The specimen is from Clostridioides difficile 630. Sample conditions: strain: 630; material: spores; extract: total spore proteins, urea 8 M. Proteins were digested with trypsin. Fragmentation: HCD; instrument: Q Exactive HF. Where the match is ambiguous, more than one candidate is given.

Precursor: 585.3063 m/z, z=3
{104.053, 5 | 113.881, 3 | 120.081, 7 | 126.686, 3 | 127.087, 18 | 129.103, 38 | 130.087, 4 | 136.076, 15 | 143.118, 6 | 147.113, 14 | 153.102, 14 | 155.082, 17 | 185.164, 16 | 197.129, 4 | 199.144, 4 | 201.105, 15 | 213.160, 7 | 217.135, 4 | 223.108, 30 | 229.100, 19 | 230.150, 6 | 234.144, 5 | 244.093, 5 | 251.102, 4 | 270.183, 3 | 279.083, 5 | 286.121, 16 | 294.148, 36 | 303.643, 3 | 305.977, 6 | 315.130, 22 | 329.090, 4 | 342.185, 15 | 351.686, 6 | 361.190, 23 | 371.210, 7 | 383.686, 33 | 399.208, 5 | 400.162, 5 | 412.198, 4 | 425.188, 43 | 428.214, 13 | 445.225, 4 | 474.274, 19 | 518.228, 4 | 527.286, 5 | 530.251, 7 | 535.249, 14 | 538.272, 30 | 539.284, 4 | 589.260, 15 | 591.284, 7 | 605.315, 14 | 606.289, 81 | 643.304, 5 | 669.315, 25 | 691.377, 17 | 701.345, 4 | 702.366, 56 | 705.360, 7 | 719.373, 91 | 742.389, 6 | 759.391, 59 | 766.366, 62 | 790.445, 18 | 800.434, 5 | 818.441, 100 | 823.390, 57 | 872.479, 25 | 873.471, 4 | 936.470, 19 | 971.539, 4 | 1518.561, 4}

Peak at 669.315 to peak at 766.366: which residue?
A gap of 97.051 fits proline (P), residue mass 97.053.

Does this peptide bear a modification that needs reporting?
Yes (oxidation on M14).

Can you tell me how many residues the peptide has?
Number of residues: 15.

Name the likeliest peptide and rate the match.
KYDQAIVIGPMIMM[Oxidation]K [0.98]

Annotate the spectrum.
imm M at 104.053; int(GP-CO) at 127.087; y1-H2O at 129.103; y1-NH3 at 130.087; imm Y at 136.076; y1 at 147.113; int(GP) at 155.082; int(IV-CO) at 185.164; int(PM-CO) at 201.105; int(IV) at 213.160; int(PM) at 229.100; y2-CH4SO at 230.150; int(DQ) at 244.093; int(VIG) at 270.183; int(MM[Oxidation]) at 279.083; int(GPM) at 286.121; y2 at 294.148; int(DQA) at 315.130; int(PMI) at 342.185; y6-CH4SO++ at 351.686; y3-CH4SO at 361.190; y6++ at 383.686; int(IGPM) at 399.208; y7++ at 412.198; y3 at 425.188; int(DQAI) at 428.214; y4-CH4SO at 474.274; b4-NH3 at 518.228; b4 at 535.249; y4 at 538.272; b5-NH3 at 589.260; y5-CH4SO at 605.315; b5 at 606.289; y5 at 669.315; a6 at 691.377; y6-CH4SO at 702.366; b6 at 719.373; y7-CH4SO at 759.391; y6 at 766.366; a7 at 790.445; b7-H2O at 800.434; b7 at 818.441; y7 at 823.390; y8 at 936.470; y9-CH4SO at 971.539